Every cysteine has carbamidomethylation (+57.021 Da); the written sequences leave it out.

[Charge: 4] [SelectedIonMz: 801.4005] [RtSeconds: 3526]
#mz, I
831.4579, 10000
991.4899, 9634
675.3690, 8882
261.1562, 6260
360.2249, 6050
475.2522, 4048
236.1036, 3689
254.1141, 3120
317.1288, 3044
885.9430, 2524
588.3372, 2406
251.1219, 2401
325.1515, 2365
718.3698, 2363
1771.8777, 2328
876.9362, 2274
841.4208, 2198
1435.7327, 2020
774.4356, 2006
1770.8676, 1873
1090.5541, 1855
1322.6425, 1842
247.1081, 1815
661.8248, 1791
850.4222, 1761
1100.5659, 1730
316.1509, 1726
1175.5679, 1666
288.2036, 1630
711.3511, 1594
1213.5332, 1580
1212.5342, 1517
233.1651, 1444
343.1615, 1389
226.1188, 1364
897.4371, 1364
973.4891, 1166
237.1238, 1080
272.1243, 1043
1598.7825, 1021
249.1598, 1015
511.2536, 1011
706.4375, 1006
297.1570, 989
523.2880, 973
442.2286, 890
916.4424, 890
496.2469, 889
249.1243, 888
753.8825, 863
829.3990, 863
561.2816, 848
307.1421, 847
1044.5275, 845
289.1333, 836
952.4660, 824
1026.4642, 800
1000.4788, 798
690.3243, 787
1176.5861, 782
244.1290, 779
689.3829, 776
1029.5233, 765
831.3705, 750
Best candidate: MFKGPEKDIEFIYTAPSSAVCGVSLDVGGK, 0.99
Molecular formula: C143H224N34O45S2; Mass error: +0.1 ppm; Intensity explained: 72%; Backbone bonds with an ion: 18 of 29; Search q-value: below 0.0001
Annotation:
244.1290  y3-NH3
251.1219  a2
254.1141  internal PSS-H2O
261.1562  y3
272.1243  internal PSS
316.1509  internal SLD
317.1288  internal VCG
343.1615  internal APSS
360.2249  y4
442.2286  internal PSSAV
475.2522  y5
496.2469  y10++
561.2816  b5
588.3372  y6
661.8248  b11++
675.3690  y7
690.3243  b6
718.3698  b12++
774.4356  y8
831.4579  y9
841.4208  b14-H2O++
850.4222  b14++
876.9362  b15-H2O++
885.9430  b15++
973.4891  y10-H2O
991.4899  y10
1000.4788  b28+++
1029.5233  b9-NH3
1090.5541  y11
1175.5679  b10
1322.6425  b11
1435.7327  b12
1598.7825  b13
1770.8676  b15
1771.8777  b15 iso1

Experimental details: Species: Homo sapiens. The sample: strain: MDA-MB-231; material: conditioned medium (secretome); health: breast cancer; time: 48 h conditioning. Proteins were proteolysed with trypsin. Spectrometer: Q Exactive HF.